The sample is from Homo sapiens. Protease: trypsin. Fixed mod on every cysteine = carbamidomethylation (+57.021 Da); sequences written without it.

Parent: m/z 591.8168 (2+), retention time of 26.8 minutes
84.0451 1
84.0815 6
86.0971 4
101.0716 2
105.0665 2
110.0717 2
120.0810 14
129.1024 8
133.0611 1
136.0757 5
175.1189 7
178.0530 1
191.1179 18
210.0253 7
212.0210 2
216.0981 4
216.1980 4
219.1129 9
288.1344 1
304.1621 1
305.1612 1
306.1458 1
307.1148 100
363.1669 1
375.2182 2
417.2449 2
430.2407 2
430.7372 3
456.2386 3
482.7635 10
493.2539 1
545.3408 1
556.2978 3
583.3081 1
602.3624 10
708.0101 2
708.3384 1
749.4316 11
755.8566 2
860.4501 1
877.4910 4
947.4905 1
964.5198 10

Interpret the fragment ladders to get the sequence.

Charge 2+ and m/z 591.8168 put the neutral mass of the precursor at 1181.619 Da.

For the y series, read from the C-terminus and start from water plus a proton (19.018):
y1 175.1189: +156.1011 = R
y2 304.1621: +129.0432 = E
y3 417.2449: +113.0828 = L/I
y4 545.3408: +128.0959 = K
y5 602.3624: +57.0216 = G
y6 749.4316: +147.0692 = F
y7 877.4910: +128.0594 = Q
y8 964.5198: +87.0288 = S
From the last y ion to the intact peptide (MH+): 218.11 = a gap that fits A + F (order open)

b-ion ladder, read starting at the N-terminus, from a single proton (1.007):
b2 219.1129: +218.1056 = a gap that fits A + F (order open)
b3 306.1458: +87.0329 = S

From these steps alone: <gap 218.1056>SQFGKLER. L stands for leucine or isoleucine, which have the same mass.

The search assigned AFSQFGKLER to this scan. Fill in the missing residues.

218.1056 Da is AF, whose residues add up to 218.106.
Whole peptide: calculated 1181.619 Da, measured 1181.619.

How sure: very strong
Ion assignments: 175.1189 [y1 +R], 304.1621 [y2 +E], 417.2449 [y3 +L], 545.3408 [y4 +K], 602.3624 [y5 +G], 749.4316 [y6 +F], 375.2182 [y6++], 877.4910 [y7 +Q], 964.5198 [y8 +S], 482.7635 [y8++], 556.2978 [y9++ +F], 219.1129 [b2 +AF], 306.1458 [b3 +S], 430.2407 [y7-H2O++], 430.7372 [y7-NH3++], 947.4905 [y8-NH3], 288.1344 [b3-H2O], 191.1179 [a2], 583.3081 [precursor-NH3++], 216.0981 [internal SQ], 363.1669 [internal FSQ], 84.0451 [imm E-H2O], 84.0815 [imm K-NH3], 86.0971 [imm L/I], 101.0716 [imm Q], 120.0810 [imm F]